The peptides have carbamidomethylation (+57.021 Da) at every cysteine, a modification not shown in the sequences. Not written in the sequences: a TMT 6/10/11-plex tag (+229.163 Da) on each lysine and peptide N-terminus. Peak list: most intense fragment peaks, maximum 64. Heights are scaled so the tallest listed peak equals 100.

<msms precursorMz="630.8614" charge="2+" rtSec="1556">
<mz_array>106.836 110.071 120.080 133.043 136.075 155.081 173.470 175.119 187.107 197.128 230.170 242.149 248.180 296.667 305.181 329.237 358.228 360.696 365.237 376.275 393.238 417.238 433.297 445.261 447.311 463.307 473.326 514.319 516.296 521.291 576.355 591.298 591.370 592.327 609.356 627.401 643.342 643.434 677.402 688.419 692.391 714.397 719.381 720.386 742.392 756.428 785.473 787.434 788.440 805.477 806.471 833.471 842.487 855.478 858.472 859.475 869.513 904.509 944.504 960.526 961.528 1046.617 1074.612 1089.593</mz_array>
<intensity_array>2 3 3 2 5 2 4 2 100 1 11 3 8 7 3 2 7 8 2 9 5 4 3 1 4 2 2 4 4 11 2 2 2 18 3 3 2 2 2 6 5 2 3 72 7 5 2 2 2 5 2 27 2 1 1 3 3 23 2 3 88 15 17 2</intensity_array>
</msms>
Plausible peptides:
* QYAQIAGLPA: 0.99
Modifications: only the fixed ones
Formula: C55[13C]4H94N13[15N]O16
Theoretical neutral mass: 1259.7077 Da
Precursor error: +0.5 ppm
Bond coverage: 8 of 9
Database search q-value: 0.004
Protein: Probable alpha/beta-glucosidase agdC (CTHT_0050770, G0SD45)
Location: 270-279
Taxon: Chaetomium thermophilum
Measured neutral mass: 1259.708 Da
Cleavage: one end was not made by the enzyme
Residues whose order the peaks leave open: P9-A10
What each peak is: 187.107 = y2, 358.228 = b1, 521.291 = b2, 592.327 = b3, 720.386 = b4, 833.471 = b5, 904.509 = b6, 961.528 = b7, 1074.612 = b8, 944.504 = b7-NH3, 692.391 = a4, 805.477 = a5, 1046.617 = a8, 242.149 = QI internal, 136.075 = imm Y, 230.170 = intact tag

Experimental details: Species: Thermochaetoides thermophila. For digestion, trypsin was used. Fragmentation was carried out by HCD, with Q Exactive Plus as the instrument.